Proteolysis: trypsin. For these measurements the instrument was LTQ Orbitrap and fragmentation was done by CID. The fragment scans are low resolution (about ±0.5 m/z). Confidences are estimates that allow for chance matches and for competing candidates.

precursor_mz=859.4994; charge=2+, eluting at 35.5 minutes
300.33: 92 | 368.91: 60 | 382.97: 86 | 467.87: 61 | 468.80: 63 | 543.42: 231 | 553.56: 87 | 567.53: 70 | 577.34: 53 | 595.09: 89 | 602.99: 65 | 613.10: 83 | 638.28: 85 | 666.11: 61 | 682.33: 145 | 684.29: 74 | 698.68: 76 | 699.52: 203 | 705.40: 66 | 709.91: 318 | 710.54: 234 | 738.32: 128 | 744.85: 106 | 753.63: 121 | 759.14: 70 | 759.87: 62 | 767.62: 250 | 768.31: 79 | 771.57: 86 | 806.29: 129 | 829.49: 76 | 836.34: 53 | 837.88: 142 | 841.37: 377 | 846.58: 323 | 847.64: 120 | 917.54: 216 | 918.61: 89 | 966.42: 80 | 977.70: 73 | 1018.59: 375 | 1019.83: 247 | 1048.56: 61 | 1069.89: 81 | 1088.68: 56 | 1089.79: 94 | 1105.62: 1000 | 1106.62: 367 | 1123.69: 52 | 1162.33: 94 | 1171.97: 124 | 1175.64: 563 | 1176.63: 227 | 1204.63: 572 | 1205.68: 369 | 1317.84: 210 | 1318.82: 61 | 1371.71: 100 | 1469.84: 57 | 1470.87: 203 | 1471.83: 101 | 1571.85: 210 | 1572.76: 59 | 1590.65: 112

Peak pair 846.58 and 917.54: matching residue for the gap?
It works out to 70.96, which fits alanine (A) (residue mass 71.04).

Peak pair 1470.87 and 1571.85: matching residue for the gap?
The match is threonine (T): gap 100.98, residue mass 101.05.

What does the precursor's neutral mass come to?
Take the m/z, subtract 1.00728, multiply what remains by 2, and you get 1716.984 Da.

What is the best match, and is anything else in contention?
ALDTLVSTAFRPVVTK
Certainty: 99%

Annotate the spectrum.
300.33 = b3, 543.42 = y5, 553.56 = y10 2+, 602.99 = y11 2+, 682.33 = b7-H2O, 699.52 = y6, 709.91 = y13 2+, 767.62 = y14 2+, 829.49 = y7-NH3, 846.58 = y7, 847.64 = y7 isotope, 917.54 = y8, 918.61 = y8 isotope, 1018.59 = y9, 1088.68 = y10-NH3, 1105.62 = y10, 1106.62 = y10 isotope, 1175.64 = b11, 1176.63 = b11 isotope, 1204.63 = y11, 1205.68 = y11 isotope, 1317.84 = y12, 1318.82 = y12 isotope, 1371.71 = b13, 1470.87 = b14, 1471.83 = b14 isotope, 1571.85 = b15, 1572.76 = b15 isotope

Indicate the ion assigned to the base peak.
That's y10 at m/z 1105.62, in other words the last 10 residues (STAFRPVVTK), charge 1+.

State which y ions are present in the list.
y5, y6, y7, y8, y9, y10, y11, y12, y13 and y14.

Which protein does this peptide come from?
Uncharacterized protein (Tb07.22O10.180, Q57XQ0), residues 184 to 199.